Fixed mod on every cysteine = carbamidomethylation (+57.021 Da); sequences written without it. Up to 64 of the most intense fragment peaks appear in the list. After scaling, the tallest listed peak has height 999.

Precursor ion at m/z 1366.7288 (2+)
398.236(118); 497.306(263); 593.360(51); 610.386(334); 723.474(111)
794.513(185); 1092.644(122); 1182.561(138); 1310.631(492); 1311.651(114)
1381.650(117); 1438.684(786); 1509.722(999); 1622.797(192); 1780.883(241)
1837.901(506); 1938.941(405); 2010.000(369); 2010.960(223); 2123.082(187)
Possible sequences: {"LANVVILATGGTIAGAGASAANSATYQAAK": "90%"}
PTMs: none
Monoisotopic mass: 2731.4505 Da
Precursor mass error: -2.7 ppm
Intensity explained: 94%
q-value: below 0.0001
From protein: Glutaminase-asparaginase (ansB, Q88K39)
Species: Pseudomonas putida
Observed mass: 2731.443 Da
Stretches of unproven order: L1-V4, G11-T12, G17-A18, S19-K30
Labelled peaks:
m/z 398.236: b4
m/z 497.306: b5
m/z 593.360: b6-NH3
m/z 610.386: b6
m/z 723.474: b7
m/z 794.513: b8
m/z 1092.644: b12-H2O
m/z 1182.561: y12
m/z 1310.631: y14
m/z 1381.650: y15
m/z 1438.684: y16
m/z 1509.722: y17
m/z 1622.797: y18
m/z 1780.883: y20
m/z 1837.901: y21
m/z 1938.941: y22
m/z 2010.000: y23
m/z 2123.082: y24

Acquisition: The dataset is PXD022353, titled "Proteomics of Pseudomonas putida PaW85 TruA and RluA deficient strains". The biological material was derived from Pseudomonas putida KT2440. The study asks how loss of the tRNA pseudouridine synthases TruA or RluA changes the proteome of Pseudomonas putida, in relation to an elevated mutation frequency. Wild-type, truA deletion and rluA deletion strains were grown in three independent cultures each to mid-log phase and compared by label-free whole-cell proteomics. Digestion was done with trypsin. The experiment used LTQ Orbitrap XL as its mass spectrometer.